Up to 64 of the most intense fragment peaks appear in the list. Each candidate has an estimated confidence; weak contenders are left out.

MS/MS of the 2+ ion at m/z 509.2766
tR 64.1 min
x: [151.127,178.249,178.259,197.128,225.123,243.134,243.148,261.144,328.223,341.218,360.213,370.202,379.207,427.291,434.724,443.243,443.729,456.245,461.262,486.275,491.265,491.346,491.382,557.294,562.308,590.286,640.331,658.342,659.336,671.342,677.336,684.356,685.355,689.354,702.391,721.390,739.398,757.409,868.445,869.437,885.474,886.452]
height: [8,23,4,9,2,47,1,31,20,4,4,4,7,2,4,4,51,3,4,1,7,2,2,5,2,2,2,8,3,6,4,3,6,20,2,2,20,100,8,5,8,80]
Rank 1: QLVDTTVEL
Estimated probability: 99%
Alternatives: none close
Mods: none
Molecular formula: C44H76N10O17
Monoisotopic mass: 1016.5390 Da
Backbone bonds with an ion: 6 of 8
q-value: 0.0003
Precursor neutral mass: 1016.539 Da
Peak assignments: y2 at 261.14; y3 at 360.21; y4 at 461.26; y5 at 562.31; y6 at 677.34; b3 at 341.22; b4 at 456.25; b5 at 557.29; b6 at 658.34; b7 at 757.41; b8 at 886.45; y2-18 at 243.13; b2-17 at 225.12; b6-18 at 640.33; b7-18 at 739.40; b8-18 at 868.45

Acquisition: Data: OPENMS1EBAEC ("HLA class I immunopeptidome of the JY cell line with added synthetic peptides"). Sample: Homo sapiens. Sample details: strain: JY cell line. A protease was not used on the sample before the peptides were measured. Method used for fragmentation: CID.